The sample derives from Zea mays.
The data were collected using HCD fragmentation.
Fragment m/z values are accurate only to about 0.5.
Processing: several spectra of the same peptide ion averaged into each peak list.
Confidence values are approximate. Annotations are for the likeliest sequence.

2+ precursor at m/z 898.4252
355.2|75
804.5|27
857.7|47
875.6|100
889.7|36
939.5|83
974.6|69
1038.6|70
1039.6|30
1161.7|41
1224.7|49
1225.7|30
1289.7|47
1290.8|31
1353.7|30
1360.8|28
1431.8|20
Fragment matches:
  939.5 y8
  1038.6 y9
  1224.7 y10
  1353.7 y11
  857.7 b8
  355.2 b4-NH3
  889.7 prec-H2O(2+)
  1039.6 y9 isotope
  1225.7 y10 isotope
Best hit: QATAAEWVAM(+15.99)VGDFQR, fairly confident, 90%
Mods: oxidation on M10
Elemental formula: C78H118N22O25S
Calculated mass: 1794.8359 Da
Matched intensity: 55%